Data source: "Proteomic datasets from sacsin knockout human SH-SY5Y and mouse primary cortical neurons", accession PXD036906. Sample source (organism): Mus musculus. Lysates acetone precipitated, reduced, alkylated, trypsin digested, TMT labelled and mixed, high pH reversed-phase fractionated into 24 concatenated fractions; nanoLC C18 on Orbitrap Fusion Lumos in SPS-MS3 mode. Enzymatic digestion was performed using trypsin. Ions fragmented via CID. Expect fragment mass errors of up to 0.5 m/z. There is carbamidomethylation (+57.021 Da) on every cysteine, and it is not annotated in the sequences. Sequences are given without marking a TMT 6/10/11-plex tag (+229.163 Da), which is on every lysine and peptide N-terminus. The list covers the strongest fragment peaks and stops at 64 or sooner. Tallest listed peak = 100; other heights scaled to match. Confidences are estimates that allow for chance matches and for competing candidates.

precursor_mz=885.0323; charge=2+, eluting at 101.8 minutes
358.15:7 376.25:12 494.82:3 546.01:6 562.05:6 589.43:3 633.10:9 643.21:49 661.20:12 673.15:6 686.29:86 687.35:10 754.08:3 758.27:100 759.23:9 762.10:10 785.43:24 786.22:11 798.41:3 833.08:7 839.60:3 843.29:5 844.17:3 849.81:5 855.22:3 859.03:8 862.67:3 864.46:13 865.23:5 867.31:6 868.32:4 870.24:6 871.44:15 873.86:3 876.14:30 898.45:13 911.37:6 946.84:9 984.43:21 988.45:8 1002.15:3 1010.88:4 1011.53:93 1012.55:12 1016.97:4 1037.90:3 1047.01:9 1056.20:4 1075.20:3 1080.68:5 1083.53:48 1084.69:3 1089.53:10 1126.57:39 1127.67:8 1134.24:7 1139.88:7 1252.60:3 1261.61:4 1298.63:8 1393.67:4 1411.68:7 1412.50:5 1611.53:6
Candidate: QIGDN(+0.98)LIVPGGVK (prob. 99%)
Matched intensity: 70% | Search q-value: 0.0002 | Protein's organism: Mus musculus | Measured neutral mass: 1768.050 Da | Residues the ladder does not order: G3-D4, P9-V12
Peaks accounted for:
358.15 7 ?
376.25 12 y1
494.82 3 ?
546.01 6 ?
562.05 6 ?
589.43 3 ?
633.10 9 ?
643.21 49 b4
661.20 12 ?
673.15 6 ?
686.29 86 y5
687.35 10 y5 M+1
754.08 3 ?
758.27 100 b5
759.23 9 b5 M+1
762.10 10 ?
785.43 24 y6
786.22 11 ?
798.41 3 ?
833.08 7 ?
839.60 3 ?
843.29 5 ?
844.17 3 ?
849.81 5 ?
855.22 3 ?
859.03 8 ?
862.67 3 ?
864.46 13 ?
865.23 5 ?
867.31 6 ?
868.32 4 ?
870.24 6 ?
871.44 15 b6
873.86 3 ?
876.14 30 p-18^2
898.45 13 y7
911.37 6 ?
946.84 9 ?
984.43 21 b7
988.45 8 ?
1002.15 3 ?
1010.88 4 ?
1011.53 93 y8
1012.55 12 y8 M+1
1016.97 4 ?
1037.90 3 ?
1047.01 9 ?
1056.20 4 ?
1075.20 3 ?
1080.68 5 ?
1083.53 48 b8
1084.69 3 b8 M+1
1089.53 10 ?
1126.57 39 y9
1127.67 8 y9 M+1
1134.24 7 ?
1139.88 7 ?
1252.60 3 ?
1261.61 4 ?
1298.63 8 y11
1393.67 4 ?
1411.68 7 y12
1412.50 5 y12 M+1
1611.53 6 ?